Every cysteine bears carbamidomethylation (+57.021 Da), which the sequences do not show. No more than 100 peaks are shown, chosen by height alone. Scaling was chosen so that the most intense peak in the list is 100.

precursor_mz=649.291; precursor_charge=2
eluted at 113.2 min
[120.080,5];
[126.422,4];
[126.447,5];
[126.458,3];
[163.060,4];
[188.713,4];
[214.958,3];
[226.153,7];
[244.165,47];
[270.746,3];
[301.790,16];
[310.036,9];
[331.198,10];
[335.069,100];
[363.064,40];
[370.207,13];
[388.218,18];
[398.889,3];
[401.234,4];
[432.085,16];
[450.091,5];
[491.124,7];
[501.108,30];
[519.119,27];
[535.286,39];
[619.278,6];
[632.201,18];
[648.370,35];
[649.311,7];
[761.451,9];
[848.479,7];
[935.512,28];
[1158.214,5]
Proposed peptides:
1) FADWMCKDPK (60%)
Ions assigned: 120.080: F immonium | 226.153: y2-18 | 244.165: y2

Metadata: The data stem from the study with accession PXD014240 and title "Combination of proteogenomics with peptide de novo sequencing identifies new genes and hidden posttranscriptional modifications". organism=Sordaria macrospora. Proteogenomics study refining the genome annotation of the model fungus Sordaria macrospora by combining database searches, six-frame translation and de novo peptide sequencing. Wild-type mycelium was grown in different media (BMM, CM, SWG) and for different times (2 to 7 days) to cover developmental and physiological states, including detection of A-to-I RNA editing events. Sample details: strain: R19027 (wild type); genotype: wild type; genome: PRJNA391581; material: mycelium; time: 7 days; medium: BMM liquid medium; method: trypsin digestion, pH 8. Proteolysis: trypsin.